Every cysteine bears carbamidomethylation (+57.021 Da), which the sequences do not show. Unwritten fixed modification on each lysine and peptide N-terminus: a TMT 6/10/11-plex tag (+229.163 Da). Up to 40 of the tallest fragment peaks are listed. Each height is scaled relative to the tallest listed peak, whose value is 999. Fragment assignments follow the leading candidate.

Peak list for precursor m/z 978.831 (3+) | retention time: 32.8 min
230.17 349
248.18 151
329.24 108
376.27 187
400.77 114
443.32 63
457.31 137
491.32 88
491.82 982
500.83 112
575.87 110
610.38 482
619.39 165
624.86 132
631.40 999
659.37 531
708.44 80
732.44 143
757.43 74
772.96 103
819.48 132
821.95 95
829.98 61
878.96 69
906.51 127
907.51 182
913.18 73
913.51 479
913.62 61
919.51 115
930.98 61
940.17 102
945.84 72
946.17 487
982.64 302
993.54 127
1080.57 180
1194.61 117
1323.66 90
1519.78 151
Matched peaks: 230.17 (cleaved tag), 329.24 (b1), 376.27 (y1), 400.77 (b3 2+), 457.31 (b4 2+), 491.82 (b5-H3PO4 2+), 575.87 (b7-H3PO4 2+), 624.86 (b7 2+), 631.40 (y4), 659.37 (b8-H3PO4 2+), 732.44 (y5), 757.43 (b10-H3PO4 2+), 819.48 (y6), 821.95 (b11-H3PO4 2+), 906.51 (y7), 913.62 (b4), 946.17 (precursor-H3PO4 3+), 982.64 (b5-H3PO4), 993.54 (y8), 1080.57 (y9), 1194.61 (y10), 1323.66 (y11), 1519.78 (y13)
Call: VNKLS[+79.9663]PAS[+79.9663]PVENSSSSTPGTK 99%
Molecular formula: C111[13C]12H209N28[15N]3O46P2 | Calculated monoisotopic mass: 2933.4757 Da | Bonds covered: 14 of 20 | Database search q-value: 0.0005 | Source protein: AF4/FMR2 family member 4 isoform X1 (aff4, A0AC58IBK7) | Position in protein: 452-472 | Protein's organism: Danio rerio | Precursor neutral mass: 2933.471 Da | Order not shown by the fragments: N2-K3, S5-A7, P9-V10, P18-T20

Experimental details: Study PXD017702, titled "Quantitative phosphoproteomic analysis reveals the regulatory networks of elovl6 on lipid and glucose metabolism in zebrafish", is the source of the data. The sample derives from Danio rerio. The sample: material: liver; extract: IMAC phosphopeptide enrichment; tmt mix: wild type and elovl6 knockout livers. The protease here was trypsin. Mass spectrometer Q Exactive Plus, fragmentation HCD.